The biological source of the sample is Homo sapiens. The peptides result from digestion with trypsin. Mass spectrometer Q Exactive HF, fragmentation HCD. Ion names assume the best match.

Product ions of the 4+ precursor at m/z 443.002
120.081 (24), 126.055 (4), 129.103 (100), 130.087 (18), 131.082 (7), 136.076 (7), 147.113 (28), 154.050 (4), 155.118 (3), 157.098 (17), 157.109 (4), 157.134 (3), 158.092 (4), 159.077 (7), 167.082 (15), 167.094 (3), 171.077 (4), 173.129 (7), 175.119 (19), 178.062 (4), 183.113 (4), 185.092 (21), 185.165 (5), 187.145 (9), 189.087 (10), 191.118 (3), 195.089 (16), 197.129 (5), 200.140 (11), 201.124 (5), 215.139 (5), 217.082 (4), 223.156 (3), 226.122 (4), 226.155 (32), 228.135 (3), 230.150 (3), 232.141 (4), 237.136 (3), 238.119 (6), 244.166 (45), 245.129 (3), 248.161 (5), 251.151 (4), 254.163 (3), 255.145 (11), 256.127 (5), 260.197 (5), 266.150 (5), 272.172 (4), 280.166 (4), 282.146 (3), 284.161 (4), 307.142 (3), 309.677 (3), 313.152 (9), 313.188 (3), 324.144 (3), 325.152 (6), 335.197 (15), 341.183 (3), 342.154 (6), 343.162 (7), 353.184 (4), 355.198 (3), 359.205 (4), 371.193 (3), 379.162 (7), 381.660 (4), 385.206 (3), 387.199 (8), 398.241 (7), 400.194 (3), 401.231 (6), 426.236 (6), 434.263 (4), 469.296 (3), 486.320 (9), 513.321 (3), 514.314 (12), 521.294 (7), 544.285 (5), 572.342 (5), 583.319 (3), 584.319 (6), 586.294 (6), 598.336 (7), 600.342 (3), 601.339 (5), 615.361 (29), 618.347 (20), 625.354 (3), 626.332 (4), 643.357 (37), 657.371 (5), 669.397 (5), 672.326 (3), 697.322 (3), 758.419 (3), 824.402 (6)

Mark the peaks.
- y1-H2O, 129.103
- y1, 147.113
- b2, 185.092
- y6, 618.347
- y1-NH3, 130.087
- a2, 157.098
- b2-H2O, 167.082
- y3, 335.197
- y5, 521.294
- b4, 343.162
- b3-H2O, 238.119
- y12(3+), 401.231
- b4-H2O, 325.152
- y2, 248.161
- b3, 256.127
- internal PSV-H2O, 266.150
- y12(2+), 601.339
- internal PSV, 284.161
- y4, 434.263
- a3, 228.135
- internal SPK, 313.188
- y6(2+), 309.677
- internal PSLS, 385.206
- internal PSVS, 371.193
- y6-H2O, 600.342
- y2-H2O, 230.150

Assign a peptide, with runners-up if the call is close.
PSASPKPSLSAKPSVSTK
Chance of being right: 99%

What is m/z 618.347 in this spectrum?
m/z 618.347: y6, the last 6 residues (PSVSTK), charge 1+.

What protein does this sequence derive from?
Ubinuclein-2 (UBN2, Q6ZU65), residues 1057 to 1074.